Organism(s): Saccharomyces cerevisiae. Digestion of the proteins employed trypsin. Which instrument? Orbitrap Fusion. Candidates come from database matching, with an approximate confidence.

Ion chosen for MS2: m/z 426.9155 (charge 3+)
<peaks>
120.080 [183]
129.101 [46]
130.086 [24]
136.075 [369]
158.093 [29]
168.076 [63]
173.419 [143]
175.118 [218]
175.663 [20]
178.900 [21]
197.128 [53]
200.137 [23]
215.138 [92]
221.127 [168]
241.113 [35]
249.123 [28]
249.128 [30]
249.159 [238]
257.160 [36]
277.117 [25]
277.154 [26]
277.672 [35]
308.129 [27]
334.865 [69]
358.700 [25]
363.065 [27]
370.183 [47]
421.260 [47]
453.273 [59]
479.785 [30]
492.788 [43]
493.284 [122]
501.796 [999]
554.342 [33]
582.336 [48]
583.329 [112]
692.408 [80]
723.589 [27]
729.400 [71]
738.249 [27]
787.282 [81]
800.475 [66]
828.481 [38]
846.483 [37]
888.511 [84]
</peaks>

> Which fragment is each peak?
y1+ +R: 175.118
y3+ +FV: 421.260
y6+ +GTL: 692.408
y8++ +GR: 453.273
y9++ +P: 501.796
y9+++: 334.865
y10++ +Y: 583.329
b2+ +IY: 277.154
y1-NH3+: 158.093
y2-NH3+: 257.160
y8-NH3+: 888.511
y9-H2O++: 492.788
y9-NH3++: 493.284
a2+: 249.159
internal-TL-H2O: 197.128
internal-TL: 215.138
internal-PGRGTL: 582.336
imm(F): 120.080
imm(Y): 136.075

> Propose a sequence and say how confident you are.
- IYPGRGTLFVR: 99%